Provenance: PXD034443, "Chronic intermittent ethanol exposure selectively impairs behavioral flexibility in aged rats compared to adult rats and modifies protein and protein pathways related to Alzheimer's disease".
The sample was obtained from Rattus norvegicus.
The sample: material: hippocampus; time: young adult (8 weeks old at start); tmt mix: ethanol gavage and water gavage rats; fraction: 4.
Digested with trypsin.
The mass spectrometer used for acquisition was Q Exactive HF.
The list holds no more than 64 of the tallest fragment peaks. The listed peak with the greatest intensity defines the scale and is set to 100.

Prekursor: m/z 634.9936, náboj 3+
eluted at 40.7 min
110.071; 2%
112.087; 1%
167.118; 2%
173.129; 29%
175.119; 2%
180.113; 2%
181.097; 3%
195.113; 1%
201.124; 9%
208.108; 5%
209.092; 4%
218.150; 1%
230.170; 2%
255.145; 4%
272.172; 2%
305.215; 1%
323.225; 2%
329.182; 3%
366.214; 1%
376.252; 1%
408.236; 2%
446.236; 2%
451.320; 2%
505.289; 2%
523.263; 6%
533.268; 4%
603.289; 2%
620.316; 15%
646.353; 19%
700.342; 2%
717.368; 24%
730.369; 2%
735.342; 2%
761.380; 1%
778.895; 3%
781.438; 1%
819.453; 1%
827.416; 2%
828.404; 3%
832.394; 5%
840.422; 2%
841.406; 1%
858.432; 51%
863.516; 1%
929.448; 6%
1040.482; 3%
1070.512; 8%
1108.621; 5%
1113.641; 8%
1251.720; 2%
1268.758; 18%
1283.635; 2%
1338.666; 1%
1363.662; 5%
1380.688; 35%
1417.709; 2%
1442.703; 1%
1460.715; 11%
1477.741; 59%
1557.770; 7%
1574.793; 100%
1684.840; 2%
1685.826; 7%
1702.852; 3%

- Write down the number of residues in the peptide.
  The peptide is 18 residues long.

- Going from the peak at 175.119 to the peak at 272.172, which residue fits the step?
  The separation is 97.053, consistent with proline (P) at residue mass 97.053.

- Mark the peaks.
  175.119  y_1 +R
272.172  y_2 +P
446.236  y_4 +SS
533.268  y_5 +S
646.353  y_6 +L
761.380  y_7 +D
858.432  y_8 +P
1070.512  y_10 +PD
1283.635  y_12 +GR
1380.688  y_13 +P
1477.741  y_14 +P
1574.793  y_15 +P
1702.852  y_16 +Q
201.124  b_2 +SL
329.182  b_3 +Q
255.145  y_2-NH3
840.422  y_8-H2O
841.406  y_8-NH3
1363.662  y_13-NH3
1460.715  y_14-NH3
730.369  y_14-H2O^2+
1557.770  y_15-NH3
778.895  y_15-H2O^2+
1684.840  y_16-H2O
1685.826  y_16-NH3
620.316  b_12-H2O^2+
173.129  a_2
167.118  internal-PP-CO
195.113  internal-PP
408.236  internal-PPGR
505.289  internal-PPPGR
523.263  internal-PGRPD
112.087  immonium R-NH3

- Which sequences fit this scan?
  SLQPPPGRPDPDLSSSPR
Assignment confidence: 99%